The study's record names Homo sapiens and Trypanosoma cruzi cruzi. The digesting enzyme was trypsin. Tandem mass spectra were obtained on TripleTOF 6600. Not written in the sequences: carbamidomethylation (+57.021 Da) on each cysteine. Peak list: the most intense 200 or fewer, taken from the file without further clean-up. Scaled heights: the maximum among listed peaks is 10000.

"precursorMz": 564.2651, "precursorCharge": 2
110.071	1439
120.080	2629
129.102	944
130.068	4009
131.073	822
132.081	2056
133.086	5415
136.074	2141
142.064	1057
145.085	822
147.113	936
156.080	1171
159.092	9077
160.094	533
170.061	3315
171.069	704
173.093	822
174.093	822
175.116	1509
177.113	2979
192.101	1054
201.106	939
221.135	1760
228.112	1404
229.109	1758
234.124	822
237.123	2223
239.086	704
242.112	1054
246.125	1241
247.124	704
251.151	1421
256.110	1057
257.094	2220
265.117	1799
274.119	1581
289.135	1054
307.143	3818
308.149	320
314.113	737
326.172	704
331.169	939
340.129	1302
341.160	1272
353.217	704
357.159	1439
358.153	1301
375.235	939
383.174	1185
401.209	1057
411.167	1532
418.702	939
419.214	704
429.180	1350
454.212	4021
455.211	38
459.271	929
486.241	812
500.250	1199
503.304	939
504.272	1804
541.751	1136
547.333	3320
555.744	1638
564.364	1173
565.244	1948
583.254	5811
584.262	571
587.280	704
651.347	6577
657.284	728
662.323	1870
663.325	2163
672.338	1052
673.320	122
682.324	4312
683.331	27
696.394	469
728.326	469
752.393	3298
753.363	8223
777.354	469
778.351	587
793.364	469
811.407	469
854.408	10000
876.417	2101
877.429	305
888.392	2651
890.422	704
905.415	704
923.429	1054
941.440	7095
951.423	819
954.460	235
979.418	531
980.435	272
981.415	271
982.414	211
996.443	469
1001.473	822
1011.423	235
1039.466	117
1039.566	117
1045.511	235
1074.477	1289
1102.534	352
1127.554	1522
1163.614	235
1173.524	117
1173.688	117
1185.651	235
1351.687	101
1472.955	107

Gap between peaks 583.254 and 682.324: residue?
Here the gap is 99.070, a match for valine (V) with its residue mass of 99.068.

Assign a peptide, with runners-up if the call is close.
* WSTAVEFCK - 99%

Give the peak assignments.
y1 +K: 147.113
y2 +C: 307.143
y3 +F: 454.212
y4 +E: 583.254
y5 +V: 682.324
y6 +A: 753.363
y7 +T: 854.408
y8 +S: 941.440
b2 +WS: 274.119
b8: 981.415
y1-18: 129.102
y2-18: 289.135
y4-18: 565.244
y7-18(2+): 418.702
y8-18: 923.429
b2-18: 256.110
b3-18: 357.159
a2: 246.125
precursor-17(2+): 555.744
immonium F: 120.080
immonium W: 159.092
immonium W M+1: 160.094
y2 M+1: 308.149
y3 M+1: 455.211
y4 M+1: 584.262
y5 M+1: 683.331
b8 M+1: 982.414

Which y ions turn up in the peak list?
y1, y2, y3, y4, y5, y6, y7 and y8.

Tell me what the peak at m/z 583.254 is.
m/z 583.254 is identified as y4, representing the last 4 residues (EFCK), charge 1+.